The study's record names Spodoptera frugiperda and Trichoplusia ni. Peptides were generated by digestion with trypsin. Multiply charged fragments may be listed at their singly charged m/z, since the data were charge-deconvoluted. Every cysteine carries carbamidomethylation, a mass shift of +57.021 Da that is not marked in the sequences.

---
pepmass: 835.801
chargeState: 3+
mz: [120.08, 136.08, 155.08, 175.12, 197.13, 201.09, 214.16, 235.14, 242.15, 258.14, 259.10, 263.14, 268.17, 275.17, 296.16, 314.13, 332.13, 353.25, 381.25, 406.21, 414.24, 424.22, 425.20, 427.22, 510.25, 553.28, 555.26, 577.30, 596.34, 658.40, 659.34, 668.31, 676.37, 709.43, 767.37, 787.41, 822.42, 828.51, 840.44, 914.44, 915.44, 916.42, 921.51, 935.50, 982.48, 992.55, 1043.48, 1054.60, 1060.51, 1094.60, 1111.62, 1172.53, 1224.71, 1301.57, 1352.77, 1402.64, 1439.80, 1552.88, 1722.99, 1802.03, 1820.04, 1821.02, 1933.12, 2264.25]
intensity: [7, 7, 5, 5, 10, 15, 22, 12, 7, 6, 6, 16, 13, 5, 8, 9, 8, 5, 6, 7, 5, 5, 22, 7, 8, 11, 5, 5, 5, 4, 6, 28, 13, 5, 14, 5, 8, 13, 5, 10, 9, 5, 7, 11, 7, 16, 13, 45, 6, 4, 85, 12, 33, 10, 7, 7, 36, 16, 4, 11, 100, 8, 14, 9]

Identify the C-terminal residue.
Residue: arginine (R).

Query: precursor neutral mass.
Subtract 1.00728 from the m/z and multiply the result by 3: 2504.381 Da.

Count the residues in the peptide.
Residues: 23.

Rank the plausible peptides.
QIAEMLPGILSQLGPEGLNQLKR
Estimated confidence: almost certain, 99%

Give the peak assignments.
internal PG = 155.08, y1 = 175.12, internal AE = 201.09, a2 = 214.16, b2 = 242.15, internal LPG = 268.17, b3-NH3 = 296.16, internal AEM = 332.13, internal LPGI = 381.25, b4-H2O = 424.22, b4-NH3 = 425.20, b5-H2O = 555.26, internal PGILSQ = 596.34, y5 = 658.40, b8-H2O = 822.42, y7 = 828.51, b8 = 840.44, b9-H2O = 935.50, y9 = 1054.60, y10-NH3 = 1094.60, y10 = 1111.62, y11 = 1224.71, y12 = 1352.77, y13 = 1439.80, y14 = 1552.88, y16 = 1722.99, y17-H2O = 1802.03, y17 = 1820.04, y18 = 1933.12, y21 = 2264.25